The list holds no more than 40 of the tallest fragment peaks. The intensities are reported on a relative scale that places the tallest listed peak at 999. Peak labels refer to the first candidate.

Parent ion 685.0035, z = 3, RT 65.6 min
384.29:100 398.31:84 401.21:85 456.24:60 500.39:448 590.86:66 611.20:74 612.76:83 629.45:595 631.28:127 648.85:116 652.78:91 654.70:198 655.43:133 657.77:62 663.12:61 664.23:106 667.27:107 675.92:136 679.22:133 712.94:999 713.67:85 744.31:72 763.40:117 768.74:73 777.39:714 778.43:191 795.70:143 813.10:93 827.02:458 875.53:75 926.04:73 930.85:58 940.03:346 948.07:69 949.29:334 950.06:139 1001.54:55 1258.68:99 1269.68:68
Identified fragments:
401.21  y3 +PER
500.39  y4 +V
629.45  y5 +E
744.31  y6 +D
1001.54  y8 +QE
1258.68  y10 +PC(cam)
667.27  b4
795.70  b5 +Q
398.31  b5^2+
590.86  b8^2+ +PC(cam)Q
655.43  b9^2+ +E
712.94  b10^2+ +D
777.39  b11^2+ +E
827.02  b12^2+ +V
940.03  b14^2+ +PE
384.29  y3-NH3
456.24  b2-NH3
679.22  p-H2O^3+
Match: (tmt)-SRPPQPC(cam)QEDEVPER (99%)
Modified residues: a TMT 6/10/11-plex tag on the N-terminus and carbamidomethylation on C7
Elemental formula: C82[13C]4H138N25[15N]O30S
Error: -0.5 ppm
Matched intensity: 66%
Bond coverage: 9 of 14
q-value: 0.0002
Order not shown by the fragments: S1-P4, P6-C7, P13-E14

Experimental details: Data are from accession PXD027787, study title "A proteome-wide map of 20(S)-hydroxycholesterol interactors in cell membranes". The sample was sourced from Mus musculus. Sample conditions: strain: NIH3T3; material: cell lysate; extract: biotinylated 20(S)-hydroxycholesterol probe pulldown; method: TMT10plex labelling, real-time search. Proteolysis: trypsin. The method of fragmentation was CID. Expect fragment mass errors of up to 0.5 m/z.